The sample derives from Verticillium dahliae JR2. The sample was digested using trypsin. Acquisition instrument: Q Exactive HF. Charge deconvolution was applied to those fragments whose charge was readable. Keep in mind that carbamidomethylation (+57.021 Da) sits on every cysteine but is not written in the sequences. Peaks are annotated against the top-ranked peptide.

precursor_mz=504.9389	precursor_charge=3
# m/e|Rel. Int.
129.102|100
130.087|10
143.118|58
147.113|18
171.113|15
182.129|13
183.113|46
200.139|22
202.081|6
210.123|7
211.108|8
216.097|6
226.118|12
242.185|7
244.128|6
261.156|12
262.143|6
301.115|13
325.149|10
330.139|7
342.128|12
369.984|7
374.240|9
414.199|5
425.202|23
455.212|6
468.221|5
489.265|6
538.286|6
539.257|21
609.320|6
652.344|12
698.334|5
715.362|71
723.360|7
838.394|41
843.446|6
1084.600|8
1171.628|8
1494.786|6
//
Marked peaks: 147.113 -> y1 | 261.156 -> y2 | 374.240 -> y3 | 489.265 -> y4 | 715.362 -> y6 | 1084.600 -> y10 | 1171.628 -> y11 | 129.102 -> y1-H2O | 130.087 -> y1-NH3 | 244.128 -> y2-NH3 | 698.334 -> y6-NH3 | 210.123 -> b2-H2O | 211.108 -> b2-NH3 | 325.149 -> b3-NH3 | 468.221 -> b5-H2O | 539.257 -> b6-H2O | 652.344 -> b7-H2O | 200.139 -> a2 | 216.097 -> int SGA | 330.139 -> int NSGA | 342.128 -> int PED | 455.212 -> int PEDL
Best match: QVNSGALKPEDLNK (confidence 0.99)
Modified residues: none
Formula: C64H109N19O23
Calculated monoisotopic mass: 1511.7944 Da
Error: +0.3 ppm
Cleavages seen: 7 of 13
Protein: Gfo/Idh/MocA-like oxidoreductase N-terminal domain-containing protein (BJF96_g6071, A0A2J8C1F0)
Measured neutral mass: 1511.795 Da
Residues whose order the peaks leave open: Q1-N3, G5-K8, P9-E10